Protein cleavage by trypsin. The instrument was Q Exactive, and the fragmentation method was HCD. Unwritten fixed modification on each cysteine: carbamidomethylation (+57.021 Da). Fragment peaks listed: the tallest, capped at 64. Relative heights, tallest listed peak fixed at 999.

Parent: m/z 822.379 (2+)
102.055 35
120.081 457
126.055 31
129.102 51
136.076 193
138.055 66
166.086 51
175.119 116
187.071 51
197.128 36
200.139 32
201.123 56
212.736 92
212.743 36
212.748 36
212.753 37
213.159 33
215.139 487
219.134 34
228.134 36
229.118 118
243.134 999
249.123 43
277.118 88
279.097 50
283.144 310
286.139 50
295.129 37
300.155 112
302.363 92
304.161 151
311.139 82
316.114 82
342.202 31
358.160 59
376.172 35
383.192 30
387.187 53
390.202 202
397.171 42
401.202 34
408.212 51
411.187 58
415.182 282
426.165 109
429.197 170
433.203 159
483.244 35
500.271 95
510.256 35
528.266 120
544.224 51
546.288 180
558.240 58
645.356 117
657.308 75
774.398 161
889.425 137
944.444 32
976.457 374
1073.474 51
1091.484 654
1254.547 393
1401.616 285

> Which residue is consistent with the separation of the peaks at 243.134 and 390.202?
A gap of 147.068 fits phenylalanine (F), residue mass 147.068.

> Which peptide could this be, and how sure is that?
LEFYDSDEVIEER
Probability: 99%

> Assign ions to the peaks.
{"243.134": "b2", "1091.484": "y9", "215.139": "a2", "120.081": "imm. F", "1254.547": "y10", "976.457": "y8", "283.144": "internal FY-CO", "1401.616": "y11", "390.202": "b3", "136.076": "imm. Y", "546.288": "y4", "774.398": "y6", "433.203": "y3", "304.161": "y2", "889.425": "y7", "229.118": "internal EV", "645.356": "y5", "175.119": "y1", "426.165": "internal FYD", "277.118": "internal EF", "311.139": "internal FY", "201.123": "internal EV-CO", "1073.474": "y9-H2O", "279.097": "internal YD", "249.123": "internal EF-CO", "102.055": "imm. E", "213.159": "internal VI", "342.202": "internal EVI"}

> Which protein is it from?
Shikimate kinase (aroK, Q5ZX01), residues 32 to 44.

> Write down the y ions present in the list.
y1, y2, y3, y4, y5, y6, y7, y8, y9, y10 and y11.